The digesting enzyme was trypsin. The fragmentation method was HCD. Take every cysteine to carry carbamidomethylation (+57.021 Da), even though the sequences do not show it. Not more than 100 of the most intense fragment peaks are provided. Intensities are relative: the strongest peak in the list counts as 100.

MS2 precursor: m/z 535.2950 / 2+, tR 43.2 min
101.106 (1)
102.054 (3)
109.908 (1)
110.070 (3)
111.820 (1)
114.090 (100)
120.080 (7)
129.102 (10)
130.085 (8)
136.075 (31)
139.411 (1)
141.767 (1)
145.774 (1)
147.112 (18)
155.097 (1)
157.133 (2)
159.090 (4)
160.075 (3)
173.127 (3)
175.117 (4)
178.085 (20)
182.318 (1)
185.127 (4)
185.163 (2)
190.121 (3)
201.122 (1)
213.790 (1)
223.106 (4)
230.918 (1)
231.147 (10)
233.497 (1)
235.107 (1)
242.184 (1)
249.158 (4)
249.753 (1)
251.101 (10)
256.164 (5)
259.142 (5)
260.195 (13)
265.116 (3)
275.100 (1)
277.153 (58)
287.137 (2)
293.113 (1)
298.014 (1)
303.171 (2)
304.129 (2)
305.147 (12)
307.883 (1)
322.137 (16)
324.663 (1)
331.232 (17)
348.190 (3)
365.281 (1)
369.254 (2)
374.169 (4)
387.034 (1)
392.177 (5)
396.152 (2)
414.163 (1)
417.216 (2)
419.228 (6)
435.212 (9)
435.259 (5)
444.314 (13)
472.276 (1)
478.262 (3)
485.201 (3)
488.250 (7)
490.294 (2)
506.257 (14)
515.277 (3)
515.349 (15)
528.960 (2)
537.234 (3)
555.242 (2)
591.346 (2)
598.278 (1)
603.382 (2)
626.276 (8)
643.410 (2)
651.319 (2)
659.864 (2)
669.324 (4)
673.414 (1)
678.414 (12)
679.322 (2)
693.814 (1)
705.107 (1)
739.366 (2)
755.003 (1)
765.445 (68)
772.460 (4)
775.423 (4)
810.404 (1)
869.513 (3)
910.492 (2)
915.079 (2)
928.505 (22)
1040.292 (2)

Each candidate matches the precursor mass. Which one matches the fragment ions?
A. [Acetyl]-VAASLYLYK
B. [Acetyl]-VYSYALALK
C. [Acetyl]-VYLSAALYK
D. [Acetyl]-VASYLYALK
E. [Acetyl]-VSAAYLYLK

[Acetyl]-VYSYALALK, labeled B. Number of matched b and y ions: 2 for A, 14 for B, 4 for C, 6 for D and 4 for E.

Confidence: confident
Peak labels: Imm-K (101.106), a1 (114.090), y1-18 (129.102), y1-17 (130.085), Imm-Y (136.075), y1 (147.112), internal AL-28 (157.133), internal AL (185.127), internal YS-28 (223.106), internal YA (235.107), y2-18 (242.184), internal YS (251.101), internal ALA (256.164), y2 (260.195), a2 (277.153), b2-18 (287.137), internal SYA-18 (304.129), b2 (305.147), internal SYA (322.137), y3 (331.232), internal YAL (348.190), b3-18 (374.169), b3 (392.177), internal YSY-18 (396.152), internal YSY (414.163), internal YALA (419.228), y4 (444.314), internal YSYA (485.201), y5 (515.349), b4-18 (537.234), b4 (555.242), b5 (626.276), y6 (678.414), b6 (739.366), y7 (765.445), b7 (810.404), y8-18 (910.492), y8 (928.505)